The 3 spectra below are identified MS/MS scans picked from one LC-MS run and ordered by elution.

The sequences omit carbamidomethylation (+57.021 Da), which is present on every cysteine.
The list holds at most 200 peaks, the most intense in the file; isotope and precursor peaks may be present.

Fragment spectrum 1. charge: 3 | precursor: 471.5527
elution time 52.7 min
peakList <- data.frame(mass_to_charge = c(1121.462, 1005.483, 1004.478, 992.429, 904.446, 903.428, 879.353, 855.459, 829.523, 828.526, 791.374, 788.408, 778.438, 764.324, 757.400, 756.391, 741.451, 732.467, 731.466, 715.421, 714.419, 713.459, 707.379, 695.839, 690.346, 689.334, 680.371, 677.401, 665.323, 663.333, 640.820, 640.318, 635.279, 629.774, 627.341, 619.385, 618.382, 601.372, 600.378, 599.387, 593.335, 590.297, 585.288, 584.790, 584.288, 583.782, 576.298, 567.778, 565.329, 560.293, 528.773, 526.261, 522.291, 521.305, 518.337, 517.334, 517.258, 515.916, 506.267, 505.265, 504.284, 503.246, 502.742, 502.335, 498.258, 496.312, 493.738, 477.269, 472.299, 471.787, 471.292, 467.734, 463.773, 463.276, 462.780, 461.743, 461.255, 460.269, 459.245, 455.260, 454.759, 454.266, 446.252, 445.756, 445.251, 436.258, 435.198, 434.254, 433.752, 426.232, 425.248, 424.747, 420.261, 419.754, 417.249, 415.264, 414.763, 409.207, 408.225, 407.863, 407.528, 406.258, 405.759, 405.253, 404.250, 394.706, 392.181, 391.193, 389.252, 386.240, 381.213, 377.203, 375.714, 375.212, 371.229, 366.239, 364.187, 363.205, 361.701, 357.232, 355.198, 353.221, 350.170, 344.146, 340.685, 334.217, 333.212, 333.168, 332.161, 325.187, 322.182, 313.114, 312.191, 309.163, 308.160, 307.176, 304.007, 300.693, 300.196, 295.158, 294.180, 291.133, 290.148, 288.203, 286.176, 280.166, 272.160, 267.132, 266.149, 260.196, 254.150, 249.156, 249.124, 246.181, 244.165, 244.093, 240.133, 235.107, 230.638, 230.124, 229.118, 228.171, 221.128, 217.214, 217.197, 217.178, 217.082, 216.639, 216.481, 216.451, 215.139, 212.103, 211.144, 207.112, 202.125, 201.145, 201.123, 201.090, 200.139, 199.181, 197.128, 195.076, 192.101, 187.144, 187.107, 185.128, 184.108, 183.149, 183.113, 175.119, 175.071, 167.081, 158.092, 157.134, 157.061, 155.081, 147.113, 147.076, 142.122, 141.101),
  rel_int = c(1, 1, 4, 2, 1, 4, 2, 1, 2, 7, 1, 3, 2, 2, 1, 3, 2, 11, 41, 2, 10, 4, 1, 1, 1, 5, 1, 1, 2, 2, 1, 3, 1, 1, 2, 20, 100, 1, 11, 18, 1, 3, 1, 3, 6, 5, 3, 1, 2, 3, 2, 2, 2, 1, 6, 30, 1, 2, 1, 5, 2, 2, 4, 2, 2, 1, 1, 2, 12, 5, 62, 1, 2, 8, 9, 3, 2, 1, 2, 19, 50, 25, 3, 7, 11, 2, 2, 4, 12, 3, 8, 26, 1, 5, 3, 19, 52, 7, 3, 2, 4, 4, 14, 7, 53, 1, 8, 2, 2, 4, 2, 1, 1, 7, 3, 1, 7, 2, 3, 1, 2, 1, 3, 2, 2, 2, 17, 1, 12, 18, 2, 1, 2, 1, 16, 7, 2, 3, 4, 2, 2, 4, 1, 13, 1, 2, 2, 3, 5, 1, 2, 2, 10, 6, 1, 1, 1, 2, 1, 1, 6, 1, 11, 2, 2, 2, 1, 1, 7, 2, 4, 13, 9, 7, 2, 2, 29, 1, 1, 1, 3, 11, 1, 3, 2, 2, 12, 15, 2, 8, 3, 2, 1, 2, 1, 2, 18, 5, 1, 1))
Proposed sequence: SSSFTDVETHFR (highly likely, 90%)
Precursor error: -0.4 ppm; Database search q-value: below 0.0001; Protein match: Zinc finger protein 280C (ZNF280C, F1N3D2); Protein positions: 404-415
Labelled peaks: 147.076 is a2; 157.061 is b2-H2O; 158.092 is y1-NH3; 175.071 is b2; 175.119 is y1; 230.124 is y3++; 244.093 is b3-H2O; 394.706 is y6++; 459.245 is y3; 493.738 is y8-H2O++; 502.742 is y8++; 503.246 is y8++ M+1; 560.293 is y4; 689.334 is y5; 788.408 is y6; 903.428 is y7; 1004.478 is y8; 1005.483 is y8 M+1
Further peaks fit a co-eluting peptide: NPLTLASVK, charge 2, m/z 471.78; its peaks: 147.113 is y1; 212.103 is b2; 246.181 is y2; 325.187 is b3; 333.212 is y3; 404.250 is y4; 426.232 is b4; 517.334 is y5; 618.382 is y6; 731.466 is y7

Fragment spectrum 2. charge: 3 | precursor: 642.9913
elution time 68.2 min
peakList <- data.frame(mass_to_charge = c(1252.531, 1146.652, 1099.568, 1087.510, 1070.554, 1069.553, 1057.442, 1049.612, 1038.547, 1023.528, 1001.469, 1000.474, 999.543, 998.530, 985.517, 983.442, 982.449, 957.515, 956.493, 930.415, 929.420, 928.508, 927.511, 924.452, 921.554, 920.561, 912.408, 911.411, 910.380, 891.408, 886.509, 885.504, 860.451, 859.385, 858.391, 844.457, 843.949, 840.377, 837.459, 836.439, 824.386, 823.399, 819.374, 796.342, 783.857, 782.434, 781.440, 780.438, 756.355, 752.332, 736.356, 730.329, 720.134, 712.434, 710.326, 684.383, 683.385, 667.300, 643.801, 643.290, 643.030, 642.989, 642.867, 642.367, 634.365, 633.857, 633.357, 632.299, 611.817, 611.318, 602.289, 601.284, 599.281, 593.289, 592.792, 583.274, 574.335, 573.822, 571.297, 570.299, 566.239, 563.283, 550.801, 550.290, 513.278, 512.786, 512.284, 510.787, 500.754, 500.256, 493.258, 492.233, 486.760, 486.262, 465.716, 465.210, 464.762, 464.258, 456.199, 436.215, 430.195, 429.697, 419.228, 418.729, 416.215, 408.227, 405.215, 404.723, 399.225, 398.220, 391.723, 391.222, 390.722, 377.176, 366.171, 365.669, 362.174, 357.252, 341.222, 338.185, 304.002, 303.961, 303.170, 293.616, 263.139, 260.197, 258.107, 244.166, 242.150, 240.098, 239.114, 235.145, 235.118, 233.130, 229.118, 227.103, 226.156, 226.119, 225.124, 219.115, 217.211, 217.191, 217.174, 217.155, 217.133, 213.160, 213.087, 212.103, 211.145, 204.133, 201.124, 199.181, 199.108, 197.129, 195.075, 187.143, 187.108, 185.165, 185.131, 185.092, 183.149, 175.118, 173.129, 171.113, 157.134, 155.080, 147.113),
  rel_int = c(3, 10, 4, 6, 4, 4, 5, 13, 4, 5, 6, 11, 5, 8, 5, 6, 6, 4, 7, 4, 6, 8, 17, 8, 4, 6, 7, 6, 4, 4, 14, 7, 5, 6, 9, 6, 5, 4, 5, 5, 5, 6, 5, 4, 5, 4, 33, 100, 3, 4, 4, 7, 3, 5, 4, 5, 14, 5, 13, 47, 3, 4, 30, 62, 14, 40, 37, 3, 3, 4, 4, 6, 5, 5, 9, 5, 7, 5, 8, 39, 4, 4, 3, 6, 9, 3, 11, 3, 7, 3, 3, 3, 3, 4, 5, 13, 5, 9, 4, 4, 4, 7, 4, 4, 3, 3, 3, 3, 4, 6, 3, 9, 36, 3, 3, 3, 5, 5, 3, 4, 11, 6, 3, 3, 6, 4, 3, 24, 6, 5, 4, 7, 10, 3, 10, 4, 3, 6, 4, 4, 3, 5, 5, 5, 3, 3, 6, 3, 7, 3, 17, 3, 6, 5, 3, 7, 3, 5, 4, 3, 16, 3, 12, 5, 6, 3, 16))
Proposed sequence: QLETEEQAAFPLGGPSPR (almost certain, 99%)
Precursor error: +2.0 ppm; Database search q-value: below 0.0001; Protein match: Amine oxidase (LOC100138645, A0AAA9T3Z5); Protein positions: 567-584
Labelled peaks: 175.118 is y1; 212.103 is internal-GGP; 225.124 is b2-NH3; 242.150 is b2; 390.722 is y8++; 391.222 is y8++ M+1; 391.723 is y8++ M+2; 464.258 is y9++; 464.762 is y9++ M+1; 513.278 is y5; 570.299 is y6; 571.297 is y6 M+1; 583.274 is b5-H2O; 601.284 is b5; 602.289 is b5 M+1; 642.989 is parent+++; 683.385 is y7; 684.383 is y7 M+1; 730.329 is b6; 780.438 is y8; 781.440 is y8 M+1; 840.377 is b7-H2O; 858.391 is b7; 911.411 is b8-H2O; 912.408 is b8-NH3; 927.511 is y9; 928.508 is y9 M+1; 929.420 is b8; 982.449 is b9-H2O; 983.442 is b9-NH3; 998.530 is y10; 1000.474 is b9; 1001.469 is b9 M+1
Further peaks fit a co-eluting peptide: TPYTIM(ox)FGPDK, charge 2, m/z 643.31; its peaks: 147.113 is y1; 199.108 is b2; 362.174 is b3; 416.215 is y4; 563.283 is y5; 823.399 is y7; 924.452 is y8; 1087.510 is y9

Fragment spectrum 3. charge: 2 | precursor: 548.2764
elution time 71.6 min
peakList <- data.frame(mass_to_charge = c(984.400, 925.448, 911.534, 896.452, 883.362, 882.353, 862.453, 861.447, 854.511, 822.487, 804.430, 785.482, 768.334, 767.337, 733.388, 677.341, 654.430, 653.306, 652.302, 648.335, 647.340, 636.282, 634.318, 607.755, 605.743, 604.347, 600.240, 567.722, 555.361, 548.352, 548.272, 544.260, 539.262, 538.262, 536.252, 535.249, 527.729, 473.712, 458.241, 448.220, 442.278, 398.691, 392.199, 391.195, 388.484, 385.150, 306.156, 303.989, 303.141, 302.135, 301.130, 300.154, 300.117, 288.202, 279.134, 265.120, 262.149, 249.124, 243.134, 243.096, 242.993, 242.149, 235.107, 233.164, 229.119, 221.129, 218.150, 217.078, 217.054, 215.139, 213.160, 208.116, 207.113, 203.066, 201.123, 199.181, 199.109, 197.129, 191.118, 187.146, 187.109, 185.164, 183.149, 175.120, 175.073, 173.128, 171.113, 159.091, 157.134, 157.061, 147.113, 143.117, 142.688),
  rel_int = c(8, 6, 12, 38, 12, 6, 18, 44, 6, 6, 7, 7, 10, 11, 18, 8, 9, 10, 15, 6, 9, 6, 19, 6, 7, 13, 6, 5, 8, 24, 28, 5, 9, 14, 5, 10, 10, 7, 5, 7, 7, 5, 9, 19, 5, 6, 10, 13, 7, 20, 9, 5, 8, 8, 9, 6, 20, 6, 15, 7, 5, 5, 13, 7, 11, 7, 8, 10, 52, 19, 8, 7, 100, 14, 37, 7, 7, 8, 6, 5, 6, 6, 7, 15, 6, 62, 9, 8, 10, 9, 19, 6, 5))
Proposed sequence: SFGGIVSWDK (almost certain, 99%)
Precursor error: -1.3 ppm; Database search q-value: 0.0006; Protein match: Pescadillo homolog (PES1, E1BM72); Protein positions: 349-358
Labelled peaks: 147.113 is y1; 159.091 is imm. W; 207.113 is a2; 208.116 is a2 M+1; 235.107 is b2; 448.220 is y3; 535.249 is y4; 536.252 is y4 M+1; 634.318 is y5; 648.335 is b7; 804.430 is y7; 861.447 is y8; 862.453 is y8 M+1

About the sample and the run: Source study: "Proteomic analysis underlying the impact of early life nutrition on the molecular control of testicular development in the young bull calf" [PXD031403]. Material from Bos taurus was analysed. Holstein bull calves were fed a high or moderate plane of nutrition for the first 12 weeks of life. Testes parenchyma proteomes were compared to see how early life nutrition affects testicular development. Conditions of this sample: material: testes parenchyma. Proteolysis was carried out with trypsin. Recorded with HCD fragmentation (instrument: Q Exactive).